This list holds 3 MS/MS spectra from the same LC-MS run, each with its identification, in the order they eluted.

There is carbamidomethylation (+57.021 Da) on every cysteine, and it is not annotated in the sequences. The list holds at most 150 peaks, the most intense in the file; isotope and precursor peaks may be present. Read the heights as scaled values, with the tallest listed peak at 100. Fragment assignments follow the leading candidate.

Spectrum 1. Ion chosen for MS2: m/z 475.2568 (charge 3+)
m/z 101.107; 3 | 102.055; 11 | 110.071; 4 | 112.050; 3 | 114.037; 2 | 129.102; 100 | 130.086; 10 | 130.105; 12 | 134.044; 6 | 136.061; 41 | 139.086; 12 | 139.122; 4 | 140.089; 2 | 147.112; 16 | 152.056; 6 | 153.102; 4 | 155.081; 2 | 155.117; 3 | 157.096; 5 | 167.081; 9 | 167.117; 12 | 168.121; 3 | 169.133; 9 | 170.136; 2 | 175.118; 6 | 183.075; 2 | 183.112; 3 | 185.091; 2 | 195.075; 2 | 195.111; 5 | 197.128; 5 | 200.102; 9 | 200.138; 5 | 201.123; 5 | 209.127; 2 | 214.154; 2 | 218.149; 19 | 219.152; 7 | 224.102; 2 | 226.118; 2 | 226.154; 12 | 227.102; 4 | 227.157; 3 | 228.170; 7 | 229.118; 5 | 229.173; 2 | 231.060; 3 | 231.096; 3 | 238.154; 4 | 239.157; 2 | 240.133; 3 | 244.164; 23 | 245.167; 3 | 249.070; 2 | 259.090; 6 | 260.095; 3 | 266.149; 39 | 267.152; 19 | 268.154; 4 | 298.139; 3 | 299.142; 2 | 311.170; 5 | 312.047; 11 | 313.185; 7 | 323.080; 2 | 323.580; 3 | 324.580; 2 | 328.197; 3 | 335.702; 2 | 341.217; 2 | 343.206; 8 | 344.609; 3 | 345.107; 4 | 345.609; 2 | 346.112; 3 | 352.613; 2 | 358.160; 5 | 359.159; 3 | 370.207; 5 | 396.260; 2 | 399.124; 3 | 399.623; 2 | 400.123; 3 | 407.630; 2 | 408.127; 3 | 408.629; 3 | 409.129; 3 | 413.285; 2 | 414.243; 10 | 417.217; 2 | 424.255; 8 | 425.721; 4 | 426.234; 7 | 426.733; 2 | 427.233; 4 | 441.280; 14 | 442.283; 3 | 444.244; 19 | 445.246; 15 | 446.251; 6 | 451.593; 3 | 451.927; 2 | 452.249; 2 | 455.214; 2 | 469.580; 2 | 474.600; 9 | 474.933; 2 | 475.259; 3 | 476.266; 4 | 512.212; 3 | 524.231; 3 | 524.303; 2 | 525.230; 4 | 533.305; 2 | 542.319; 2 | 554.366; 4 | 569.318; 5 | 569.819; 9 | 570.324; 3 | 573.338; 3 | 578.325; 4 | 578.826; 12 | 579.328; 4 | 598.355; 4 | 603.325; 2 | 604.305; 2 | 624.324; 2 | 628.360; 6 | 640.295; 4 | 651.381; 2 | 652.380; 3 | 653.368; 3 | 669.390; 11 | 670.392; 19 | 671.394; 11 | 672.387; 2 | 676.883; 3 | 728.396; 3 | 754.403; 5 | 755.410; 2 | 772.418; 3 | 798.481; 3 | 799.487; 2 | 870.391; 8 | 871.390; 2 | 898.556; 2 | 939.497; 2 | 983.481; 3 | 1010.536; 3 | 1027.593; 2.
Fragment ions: a1 at 101.107, E immonium at 102.055, y1-H2O at 129.102, y1-NH3 at 130.086, y1-H2O iso1 at 130.105, y1 at 147.112, y3-H3PO4^2+ at 157.096, b2-NH3 at 183.112, b2 at 200.138, y2-H2O at 226.154, y2-H2O iso1 at 227.157, y2 at 244.164, y2 iso1 at 245.167, b3-NH3 at 311.170, y3-H3PO4 at 313.185, b3 at 328.197, a4 at 413.285, b4-NH3 at 424.255, b4 at 441.280, b4 iso1 at 442.283, precursor-NH3^3+ at 469.580, y4 at 512.212, y5-H3PO4 at 542.319, b5 at 554.366, y10-NH3^2+ at 604.305, y5 at 640.295, y7-H3PO4 at 772.418, y7 at 870.391, y7 iso1 at 871.390, y8 at 983.481
Sequences that fit:
* KAQIITEKTS[Phospho]PK (98%)
Mass error: +0.2 ppm
Bond coverage: 8 of 11
Observed mass: 1422.749 Da

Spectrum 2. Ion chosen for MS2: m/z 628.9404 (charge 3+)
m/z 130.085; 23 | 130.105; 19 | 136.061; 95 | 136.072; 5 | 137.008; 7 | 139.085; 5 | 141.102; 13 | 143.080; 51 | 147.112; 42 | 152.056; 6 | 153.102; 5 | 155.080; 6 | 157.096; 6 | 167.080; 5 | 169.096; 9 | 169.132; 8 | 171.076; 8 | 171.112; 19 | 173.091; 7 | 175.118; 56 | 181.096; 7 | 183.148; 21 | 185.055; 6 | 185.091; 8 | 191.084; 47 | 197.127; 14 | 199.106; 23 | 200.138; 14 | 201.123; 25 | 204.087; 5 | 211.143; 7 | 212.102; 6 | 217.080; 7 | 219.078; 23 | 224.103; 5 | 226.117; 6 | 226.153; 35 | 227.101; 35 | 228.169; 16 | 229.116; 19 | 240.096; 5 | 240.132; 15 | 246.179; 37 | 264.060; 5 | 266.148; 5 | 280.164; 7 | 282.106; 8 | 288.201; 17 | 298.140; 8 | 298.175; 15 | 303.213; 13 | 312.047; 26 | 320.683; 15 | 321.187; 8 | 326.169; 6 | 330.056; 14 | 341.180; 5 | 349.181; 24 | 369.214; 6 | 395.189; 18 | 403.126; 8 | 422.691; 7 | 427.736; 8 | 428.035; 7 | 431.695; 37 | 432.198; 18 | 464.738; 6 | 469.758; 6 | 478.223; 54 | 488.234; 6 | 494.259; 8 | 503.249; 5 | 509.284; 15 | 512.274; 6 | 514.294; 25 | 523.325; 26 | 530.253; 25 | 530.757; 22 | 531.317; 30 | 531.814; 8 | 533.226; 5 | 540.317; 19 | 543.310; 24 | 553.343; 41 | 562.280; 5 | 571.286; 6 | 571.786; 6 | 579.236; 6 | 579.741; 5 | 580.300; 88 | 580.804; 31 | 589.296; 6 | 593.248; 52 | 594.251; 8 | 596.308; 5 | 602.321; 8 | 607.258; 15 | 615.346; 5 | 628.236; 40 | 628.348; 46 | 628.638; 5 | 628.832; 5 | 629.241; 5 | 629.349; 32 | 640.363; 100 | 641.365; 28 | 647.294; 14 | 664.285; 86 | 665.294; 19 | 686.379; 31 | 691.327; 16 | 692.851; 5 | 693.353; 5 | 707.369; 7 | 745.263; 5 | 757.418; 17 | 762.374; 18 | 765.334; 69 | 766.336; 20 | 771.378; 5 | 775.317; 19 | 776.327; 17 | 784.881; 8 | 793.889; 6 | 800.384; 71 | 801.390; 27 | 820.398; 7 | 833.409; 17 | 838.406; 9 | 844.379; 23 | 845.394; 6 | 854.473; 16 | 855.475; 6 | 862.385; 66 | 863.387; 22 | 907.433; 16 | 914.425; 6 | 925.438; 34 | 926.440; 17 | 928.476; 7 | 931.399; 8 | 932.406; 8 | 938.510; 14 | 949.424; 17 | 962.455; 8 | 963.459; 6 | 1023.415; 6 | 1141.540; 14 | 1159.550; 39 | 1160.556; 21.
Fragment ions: y1 at 175.118, a2 at 191.084, b2 at 219.078, int(PLS-H2O) at 280.164, int(PLS) at 298.175, int(DPK) at 341.180, y3 at 349.181, b4-H3PO4 at 403.126, y8-H2O^2+ at 422.691, y8^2+ at 431.695, y8^2+ iso1 at 432.198, y4 at 478.223, int(PKPLS) at 523.325, y5 at 593.248, y5 iso1 at 594.251, y6 at 664.285, y6 iso1 at 665.294, y13^2+ at 692.851, y13^2+ iso1 at 693.353, y7 at 765.334, y7 iso1 at 766.336, y15-H3PO4^2+ at 784.881, b8-H3PO4 at 838.406, y8-H2O at 844.379, y8 at 862.385, y8 iso1 at 863.387, b9-H3PO4 at 925.438, b9-H3PO4 iso1 at 926.440, y9-H2O at 931.399, y9-H2O iso1 at 932.406, y9 at 949.424, b9 at 1023.415, y11-H2O at 1141.540, y11 at 1159.550, y11 iso1 at 1160.556
Sequences that fit:
* SMS[Phospho]DPKPLSPTADESSR (90%)
* S[Phospho]MSDPKPLSPTADESSR (5%)
The peaks do not settle the modification site.
Mass error: +1.1 ppm
Bond coverage: 11 of 16
Observed mass: 1883.799 Da

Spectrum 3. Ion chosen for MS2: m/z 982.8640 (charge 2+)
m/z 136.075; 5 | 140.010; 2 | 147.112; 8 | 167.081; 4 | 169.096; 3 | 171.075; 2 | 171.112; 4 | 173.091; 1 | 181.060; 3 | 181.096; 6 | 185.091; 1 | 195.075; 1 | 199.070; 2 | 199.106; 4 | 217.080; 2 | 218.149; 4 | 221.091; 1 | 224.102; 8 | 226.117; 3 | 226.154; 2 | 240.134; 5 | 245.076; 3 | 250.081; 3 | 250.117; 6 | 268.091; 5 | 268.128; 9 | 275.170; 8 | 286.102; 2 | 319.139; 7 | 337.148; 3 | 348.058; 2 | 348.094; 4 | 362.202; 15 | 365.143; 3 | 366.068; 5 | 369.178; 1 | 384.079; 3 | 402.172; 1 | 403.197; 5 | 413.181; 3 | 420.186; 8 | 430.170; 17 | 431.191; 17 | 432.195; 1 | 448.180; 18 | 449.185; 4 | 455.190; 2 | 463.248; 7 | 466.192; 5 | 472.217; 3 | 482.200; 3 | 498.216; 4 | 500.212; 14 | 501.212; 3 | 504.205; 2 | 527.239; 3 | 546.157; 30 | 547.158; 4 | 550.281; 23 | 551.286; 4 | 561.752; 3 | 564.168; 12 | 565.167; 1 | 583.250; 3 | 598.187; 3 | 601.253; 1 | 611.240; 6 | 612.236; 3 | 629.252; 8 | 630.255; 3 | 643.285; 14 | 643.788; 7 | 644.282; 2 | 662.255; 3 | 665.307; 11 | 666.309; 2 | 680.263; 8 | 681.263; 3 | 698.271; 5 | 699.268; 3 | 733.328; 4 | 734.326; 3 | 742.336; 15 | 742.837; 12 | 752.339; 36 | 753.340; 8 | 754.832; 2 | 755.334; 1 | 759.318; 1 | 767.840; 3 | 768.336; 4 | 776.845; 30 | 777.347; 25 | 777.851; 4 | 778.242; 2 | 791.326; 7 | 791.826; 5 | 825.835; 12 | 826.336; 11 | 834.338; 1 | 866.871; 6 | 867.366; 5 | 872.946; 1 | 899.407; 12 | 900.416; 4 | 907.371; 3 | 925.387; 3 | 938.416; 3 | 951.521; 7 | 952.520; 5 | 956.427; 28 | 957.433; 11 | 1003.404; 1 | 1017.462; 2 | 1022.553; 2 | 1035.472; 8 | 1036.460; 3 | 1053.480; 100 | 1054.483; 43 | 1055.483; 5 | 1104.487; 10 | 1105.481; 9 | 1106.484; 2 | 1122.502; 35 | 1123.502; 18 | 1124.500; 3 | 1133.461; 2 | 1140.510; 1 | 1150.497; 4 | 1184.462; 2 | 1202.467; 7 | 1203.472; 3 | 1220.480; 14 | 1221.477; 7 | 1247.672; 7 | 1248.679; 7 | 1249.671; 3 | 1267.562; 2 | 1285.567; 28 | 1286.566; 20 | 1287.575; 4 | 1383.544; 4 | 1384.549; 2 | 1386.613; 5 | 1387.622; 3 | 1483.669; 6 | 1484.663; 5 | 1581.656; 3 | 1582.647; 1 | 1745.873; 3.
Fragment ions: Y immonium at 136.075, y1 at 147.112, int(PT-CO) at 171.112, int(PT-H2O) at 181.096, b2-H2O at 199.070, int(PT) at 199.106, b2 at 217.080, y2 at 218.149, y3 at 275.170, b3-H3PO4 at 286.102, y4 at 362.202, b3-H2O at 366.068, b3 at 384.079, y5 at 463.248, int(PGFSD) at 504.205, y11^2+ at 527.239, y6 at 550.281, y6 iso1 at 551.286, y12-H3PO4^2+ at 561.752, b5-H2O at 564.168, b5-H2O iso1 at 565.167, y13-H3PO4^2+ at 643.285, y13-H3PO4^2+ iso1 at 643.788, y7 at 665.307, y7 iso1 at 666.309, y15-H3PO4^2+ at 742.336, y15-H3PO4^2+ iso1 at 742.837, y8 at 752.339, y8 iso1 at 753.340, y15^2+ at 791.326, y15^2+ iso1 at 791.826, y16-H3PO4^2+ at 825.835, y16-H3PO4^2+ iso1 at 826.336, y9 at 899.407, y9 iso1 at 900.416, y10-H2O at 938.416, y10 at 956.427, y10 iso1 at 957.433, y11-H2O at 1035.472, y11-NH3 at 1036.460, y11 at 1053.480, y11 iso1 at 1054.483, y11 iso2 at 1055.483, y12-H3PO4 at 1122.502, y12-H3PO4 iso1 at 1123.502, y12-H3PO4 iso2 at 1124.500, y12-H2O at 1202.467, y12-H2O iso1 at 1203.472, y12 at 1220.480, y12 iso1 at 1221.477, y13-H3PO4 at 1285.567, y13-H3PO4 iso1 at 1286.566, y13-H3PO4 iso2 at 1287.575, y13 at 1383.544, y13 iso1 at 1384.549, y14-H3PO4 at 1386.613, y14-H3PO4 iso1 at 1387.622, y15-H3PO4 at 1483.669, y15-H3PO4 iso1 at 1484.663
Sequences that fit:
* ESS[Phospho]PTYS[Phospho]PGFSDSTSGAK (98%)
Mass error: +0.4 ppm
Bond coverage: 15 of 17
Observed mass: 1963.713 Da

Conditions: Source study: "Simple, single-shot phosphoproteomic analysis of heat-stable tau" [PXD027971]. Species listed for the study: Macaca mulatta and Rattus norvegicus. Proteins were digested with trypsin. Instrument used: Q Exactive.